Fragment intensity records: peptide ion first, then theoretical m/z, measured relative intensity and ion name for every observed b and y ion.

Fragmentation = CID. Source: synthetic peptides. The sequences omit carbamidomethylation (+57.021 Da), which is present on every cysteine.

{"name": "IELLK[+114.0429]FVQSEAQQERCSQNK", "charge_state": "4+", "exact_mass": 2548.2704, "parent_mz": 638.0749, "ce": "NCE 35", "m_z": [243.134, 356.218, 469.302, 479.292, 488.888, 525.243, 531.574, 543.321, 564.597, 586.837, 589.273, 613.620, 624.791, 689.312, 694.332, 711.440, 732.027, 732.828, 750.906, 763.715, 769.722, 796.858, 801.729, 812.736, 846.392, 858.508, 919.926, 921.421, 957.577, 1040.995], "int": [9, 6, 4, 3, 5, 4, 4, 2, 4, 1, 4, 6, 7, 7, 19, 4, 16, 33, 1, 6, 100, 20, 1, 5, 4, 2, 4, 2, 1, 1], "ion": ["b2", "b3", "b4", "b7²⁺", "y12³⁺", "y8²⁺", "y13³⁺", "b8²⁺", "y14³⁺", "b9²⁺", "y9²⁺", "y15³⁺", "y10²⁺", "y11²⁺", "y16³⁺", "b5", "y17³⁺", "y12²⁺", "b12²⁺", "b18³⁺", "y18³⁺", "y13²⁺", "b19³⁺", "y19³⁺", "y14²⁺", "b6", "y15²⁺", "y7", "b7", "y16²⁺"]}

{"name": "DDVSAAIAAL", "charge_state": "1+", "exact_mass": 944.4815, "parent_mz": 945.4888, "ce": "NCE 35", "m_z": [458.297, 529.334, 559.236, 672.320, 715.435, 743.357, 814.394], "int": [1, 1, 7, 20, 3, 36, 100], "ion": ["y5", "y6", "b6", "b7", "y8", "b8", "b9"]}

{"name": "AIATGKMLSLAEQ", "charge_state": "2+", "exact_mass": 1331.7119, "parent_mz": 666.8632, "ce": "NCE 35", "m_z": [256.166, 271.668, 276.119, 347.156, 357.213, 414.235, 460.240, 488.760, 493.789, 529.307, 539.284, 542.330, 547.272, 574.803, 593.829, 631.345, 660.356, 673.370, 786.454, 791.397, 873.486, 919.492, 976.513, 986.570, 1057.607, 1077.561, 1148.598, 1186.650], "int": [3, 1, 14, 28, 5, 3, 21, 1, 1, 9, 8, 6, 84, 35, 23, 3, 2, 5, 100, 6, 33, 4, 18, 74, 55, 10, 11, 59], "ion": ["b3", "b6²⁺", "y2", "y3", "b4", "b5", "y4", "y9²⁺", "b10²⁺", "b11²⁺", "y10²⁺", "b6", "y5", "y11²⁺", "b12²⁺", "y12²⁺", "y6", "b7", "b8", "y7", "b9", "y8", "y9", "b10", "b11", "y10", "y11", "b12"]}

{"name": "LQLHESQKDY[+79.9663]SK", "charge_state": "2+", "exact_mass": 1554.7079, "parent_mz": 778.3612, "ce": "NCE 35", "m_z": [234.145, 242.150, 355.234, 477.174, 482.764, 492.293, 532.718, 540.278, 592.201, 601.248, 621.336, 657.790, 661.792, 705.308, 708.367, 720.296, 721.819, 836.426, 848.355, 935.387, 964.521, 1064.430, 1079.548, 1201.489, 1314.573, 1322.578, 1409.610], "int": [4, 10, 7, 50, 1, 20, 1, 5, 38, 34, 48, 100, 16, 29, 15, 79, 11, 21, 2, 69, 31, 29, 50, 44, 30, 16, 9], "ion": ["y2", "b2", "b3", "y3", "b8²⁺", "b4", "y8²⁺", "b9²⁺", "y4", "y9²⁺", "b5", "y10²⁺", "b10²⁺", "b11²⁺", "b6", "y5", "y11²⁺", "b7", "y6", "y7", "b8", "y8", "b9", "y9", "y10", "b10", "b11"]}

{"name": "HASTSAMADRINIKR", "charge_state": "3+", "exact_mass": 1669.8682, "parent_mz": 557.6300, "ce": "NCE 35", "m_z": [175.119, 209.103, 400.267, 514.733, 530.341, 594.338, 628.296, 637.854, 643.425, 684.838, 688.377, 731.893, 748.886, 757.330, 767.412, 799.526, 872.357], "int": [4, 12, 10, 1, 3, 1, 2, 2, 2, 3, 12, 100, 12, 1, 58, 1, 2], "ion": ["y1", "b2", "y6²⁺", "b10²⁺", "y4", "y10²⁺", "b12²⁺", "y11²⁺", "y5", "b13²⁺", "y12²⁺", "y13²⁺", "b14²⁺", "b8", "y14²⁺", "y6", "b9"]}

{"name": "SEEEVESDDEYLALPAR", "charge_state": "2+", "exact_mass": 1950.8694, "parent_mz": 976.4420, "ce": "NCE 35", "m_z": [343.209, 346.124, 456.293, 475.167, 527.330, 574.235, 640.414, 703.278, 790.310, 803.477, 868.405, 905.337, 932.520, 1020.364, 1047.547, 1149.407, 1162.574, 1249.606, 1312.470, 1378.649, 1425.554, 1477.717, 1496.591, 1606.760, 1609.675, 1777.765], "int": [100, 3, 84, 6, 45, 11, 33, 11, 5, 19, 5, 7, 10, 6, 14, 12, 18, 48, 18, 39, 29, 10, 59, 3, 99, 2], "ion": ["y3", "b3", "y4", "b4", "y5", "b5", "y6", "b6", "b7", "y7", "y15²⁺", "b8", "y8", "b9", "y9", "b10", "y10", "y11", "b11", "y12", "b12", "y13", "b13", "y14", "b14", "b16"]}

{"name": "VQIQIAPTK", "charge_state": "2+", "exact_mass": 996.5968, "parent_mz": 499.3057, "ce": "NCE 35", "m_z": [228.134, 341.218, 345.213, 385.742, 416.250, 449.771, 469.277, 529.334, 582.361, 653.398, 657.393, 770.477, 851.499, 898.536], "int": [38, 14, 27, 4, 33, 6, 8, 15, 17, 18, 34, 100, 3, 2], "ion": ["b2", "b3", "y3", "y7²⁺", "y4", "y8²⁺", "b4", "y5", "b5", "b6", "y6", "y7", "b8", "y8"]}

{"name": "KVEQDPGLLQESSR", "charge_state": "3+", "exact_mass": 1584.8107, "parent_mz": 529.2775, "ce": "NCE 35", "m_z": [175.119, 228.171, 262.151, 303.646, 349.183, 357.213, 360.188, 377.690, 416.730, 434.232, 478.226, 485.272, 490.774, 493.767, 551.280, 554.803, 600.299, 606.284, 615.310, 619.325, 662.841, 697.352, 706.357, 719.368, 729.365, 754.373, 832.452, 867.457, 980.541], "int": [2, 2, 10, 26, 34, 3, 46, 2, 6, 27, 69, 11, 100, 13, 4, 54, 10, 97, 2, 53, 21, 3, 5, 32, 1, 16, 2, 63, 14], "ion": ["y1", "b2", "y2", "y5²⁺", "y3", "b3", "y6²⁺", "b7²⁺", "y7²⁺", "b8²⁺", "y4", "b4", "b9²⁺", "y9²⁺", "y10²⁺", "b10²⁺", "b5", "y5", "y11²⁺", "b11²⁺", "b12²⁺", "b6", "b13²⁺", "y6", "y13²⁺", "b7", "y7", "b8", "b9"]}

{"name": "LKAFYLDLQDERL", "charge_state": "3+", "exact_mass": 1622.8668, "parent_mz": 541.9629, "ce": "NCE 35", "m_z": [242.186, 266.640, 288.203, 312.181, 313.223, 330.669, 368.723, 387.211, 417.246, 426.237, 444.725, 460.292, 482.779, 501.267, 532.273, 582.798, 604.322, 623.355, 656.333, 660.331, 668.843, 691.851, 736.439, 746.893, 755.899, 773.415, 851.466, 888.442, 964.550], "int": [16, 2, 9, 3, 4, 28, 12, 45, 28, 30, 26, 23, 42, 28, 96, 31, 26, 25, 5, 100, 5, 13, 33, 79, 6, 13, 64, 17, 23], "ion": ["b2", "y4²⁺", "y2", "b5²⁺", "b3", "y5²⁺", "b6²⁺", "y6²⁺", "y3", "b7²⁺", "y7²⁺", "b4", "b8²⁺", "y8²⁺", "y4", "y9²⁺", "b10²⁺", "b5", "y10²⁺", "y5", "b11²⁺", "y11²⁺", "b6", "b12²⁺", "y12²⁺", "y6", "b7", "y7", "b8"]}

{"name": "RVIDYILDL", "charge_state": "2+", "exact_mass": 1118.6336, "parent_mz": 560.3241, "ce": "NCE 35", "m_z": [247.129, 360.213, 369.261, 380.721, 437.263, 473.297, 484.288, 494.777, 636.360, 647.351, 751.387, 760.435, 873.519, 988.546], "int": [47, 23, 6, 10, 28, 9, 4, 100, 2, 19, 2, 77, 90, 42], "ion": ["y2", "y3", "b3", "b6²⁺", "b7²⁺", "y4", "b4", "b8²⁺", "y5", "b5", "y6", "b6", "b7", "b8"]}

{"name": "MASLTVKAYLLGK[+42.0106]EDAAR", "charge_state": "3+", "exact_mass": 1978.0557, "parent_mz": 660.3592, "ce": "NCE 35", "m_z": [203.085, 246.156, 290.117, 317.193, 366.188, 394.698, 401.728, 403.201, 432.220, 451.241, 483.260, 504.249, 507.783, 539.802, 561.263, 589.314, 596.344, 603.317, 624.833, 688.880, 709.907, 731.368, 738.414, 774.429, 788.390, 788.938, 802.449, 831.942, 845.480, 867.461, 888.996, 901.474, 902.979, 924.515, 965.512, 1014.558, 1078.597, 1191.681, 1248.658], "int": [2, 7, 2, 5, 6, 20, 3, 3, 18, 24, 1, 5, 6, 15, 36, 15, 23, 11, 10, 9, 20, 18, 6, 14, 100, 57, 4, 9, 13, 16, 63, 12, 17, 6, 7, 2, 16, 10, 2], "ion": ["b2", "y2", "b3", "y3", "y6²⁺", "y7²⁺", "b8²⁺", "b4", "y4", "y8²⁺", "b9²⁺", "b5", "y9²⁺", "b10²⁺", "y5", "y10²⁺", "b11²⁺", "b6", "y11²⁺", "y12²⁺", "b13²⁺", "y6", "y13²⁺", "b14²⁺", "y7", "y14²⁺", "b8", "b15²⁺", "y15²⁺", "b16²⁺", "y16²⁺", "y8", "b17²⁺", "y17²⁺", "b9", "y9", "b10", "b11", "y11"]}

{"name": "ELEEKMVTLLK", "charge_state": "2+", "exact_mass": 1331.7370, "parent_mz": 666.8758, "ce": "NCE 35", "m_z": [243.134, 260.197, 287.202, 315.161, 372.177, 373.281, 380.681, 416.770, 430.215, 474.329, 481.291, 501.219, 537.281, 545.812, 573.397, 593.823, 602.354, 629.314, 704.438, 760.355, 832.532, 859.423, 960.471, 961.575, 1073.555, 1090.618, 1186.639, 1203.702], "int": [14, 31, 2, 3, 10, 13, 1, 13, 3, 49, 30, 14, 59, 61, 61, 23, 100, 11, 76, 13, 64, 18, 13, 80, 30, 40, 52, 2], "ion": ["b2", "y2", "y5²⁺", "b5²⁺", "b3", "y3", "b6²⁺", "y7²⁺", "b7²⁺", "y4", "y8²⁺", "b4", "b9²⁺", "y9²⁺", "y5", "b10²⁺", "y10²⁺", "b5", "y6", "b6", "y7", "b7", "b8", "y8", "b9", "y9", "b10", "y10"]}

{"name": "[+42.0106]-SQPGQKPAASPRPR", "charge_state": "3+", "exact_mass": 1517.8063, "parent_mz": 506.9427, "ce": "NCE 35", "m_z": [426.246, 490.293, 554.323, 582.833, 631.360, 851.485], "int": [13, 7, 2, 7, 100, 1], "ion": ["y8²⁺", "y9²⁺", "y10²⁺", "y11²⁺", "y12²⁺", "y8"]}